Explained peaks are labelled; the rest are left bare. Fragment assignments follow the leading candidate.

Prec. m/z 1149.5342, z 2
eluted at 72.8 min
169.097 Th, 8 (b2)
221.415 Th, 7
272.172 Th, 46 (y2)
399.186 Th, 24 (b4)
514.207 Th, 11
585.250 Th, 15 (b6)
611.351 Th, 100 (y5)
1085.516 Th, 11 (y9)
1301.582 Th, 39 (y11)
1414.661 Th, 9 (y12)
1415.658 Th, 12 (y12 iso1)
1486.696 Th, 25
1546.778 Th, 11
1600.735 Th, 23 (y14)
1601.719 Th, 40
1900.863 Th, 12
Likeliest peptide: APTEADIDAITDAC[+57.0215]QDPEIPR (0.90)
Calculated monoisotopic mass: 2297.0482 Da | Precursor error: +2.5 ppm | Bond coverage: 9 of 20 | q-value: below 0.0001

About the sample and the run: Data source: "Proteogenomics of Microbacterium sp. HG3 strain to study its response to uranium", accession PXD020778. The material is from Microbacterium sp. Recorded for this sample: strain: HG3. Protein cleavage by trypsin. The spectra were recorded on Q Exactive HF.